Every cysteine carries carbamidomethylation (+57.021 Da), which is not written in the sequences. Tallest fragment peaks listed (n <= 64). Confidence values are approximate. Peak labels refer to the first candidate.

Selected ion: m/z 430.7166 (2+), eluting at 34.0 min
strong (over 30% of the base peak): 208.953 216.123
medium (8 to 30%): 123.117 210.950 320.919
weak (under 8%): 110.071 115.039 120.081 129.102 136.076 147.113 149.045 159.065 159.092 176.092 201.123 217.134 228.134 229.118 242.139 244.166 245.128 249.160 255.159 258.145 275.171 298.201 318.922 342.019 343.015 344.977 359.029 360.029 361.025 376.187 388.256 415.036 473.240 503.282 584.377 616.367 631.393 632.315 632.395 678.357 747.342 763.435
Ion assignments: imm W at 159.092, a2 at 201.123, b2 at 229.118, y5 at 632.315, y6 at 747.342
Proposed sequence: LDWDGVR (90%)
Modified residues: none
Theoretical neutral mass: 859.4188 Da
Cleavages seen: 2 of 6
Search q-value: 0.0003
Protein's organism: Homo sapiens
Order not shown by the fragments: W3-R7
Likely interfering peptide: PFLDIQK (2+), giving y1 at 147.113, b2 at 245.128, y2 at 275.171, y3 at 388.256, b4 at 473.240, y4 at 503.282, y5 at 616.367, y6 at 763.435

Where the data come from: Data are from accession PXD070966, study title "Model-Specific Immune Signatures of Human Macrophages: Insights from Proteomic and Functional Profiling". Species of origin: Homo sapiens. Enzyme used for proteolysis: trypsin. Run on Orbitrap Exploris 480, fragmented with HCD.